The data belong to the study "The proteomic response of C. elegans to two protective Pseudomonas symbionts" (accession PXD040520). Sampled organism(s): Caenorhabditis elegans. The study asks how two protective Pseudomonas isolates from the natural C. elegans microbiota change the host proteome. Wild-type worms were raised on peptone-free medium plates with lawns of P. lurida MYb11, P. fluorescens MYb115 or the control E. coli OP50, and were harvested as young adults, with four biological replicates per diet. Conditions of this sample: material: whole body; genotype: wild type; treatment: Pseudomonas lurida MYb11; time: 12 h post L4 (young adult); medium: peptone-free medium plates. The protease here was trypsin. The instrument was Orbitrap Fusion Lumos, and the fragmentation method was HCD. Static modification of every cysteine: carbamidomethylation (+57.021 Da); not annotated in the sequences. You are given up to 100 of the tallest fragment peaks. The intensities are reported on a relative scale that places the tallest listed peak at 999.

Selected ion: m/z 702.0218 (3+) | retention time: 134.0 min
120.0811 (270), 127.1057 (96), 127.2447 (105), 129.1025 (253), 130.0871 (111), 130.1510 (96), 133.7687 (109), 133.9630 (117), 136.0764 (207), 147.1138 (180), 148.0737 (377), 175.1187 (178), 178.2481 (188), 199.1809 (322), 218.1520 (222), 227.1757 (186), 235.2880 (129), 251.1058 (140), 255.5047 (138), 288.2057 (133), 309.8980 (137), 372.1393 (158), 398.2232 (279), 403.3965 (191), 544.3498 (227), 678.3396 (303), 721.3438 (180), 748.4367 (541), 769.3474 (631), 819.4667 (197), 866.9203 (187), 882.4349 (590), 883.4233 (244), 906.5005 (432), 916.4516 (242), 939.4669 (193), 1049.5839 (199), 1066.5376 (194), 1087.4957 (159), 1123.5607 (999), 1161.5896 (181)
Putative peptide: LHFPGGCLVGCSAGFLNVAK
Assignment confidence: confident
Also possible: none in contention
PTMs: only the fixed ones; Elemental formula: C94H146N26O25S2; Backbone bonds with an ion: 11 of 19; Protein match: Electron transfer flavoprotein-ubiquinone oxidoreductase, mitochondrial (let-721, Q11190); Neutral mass: 2103.044 Da
Peak assignments: y11+ at 1123.5607; b7+ at 769.3474; b8+ at 882.4349; y7+ at 748.4367; y9+ at 906.5005; b3+ at 398.2232; immonium F at 120.0811; y1-H2O+ at 129.1025; y5+ at 544.3498; y2+ at 218.1520; y8+ at 819.4667; y10+ at 1066.5376; y1+ at 147.1138; y1-NH3+ at 130.0871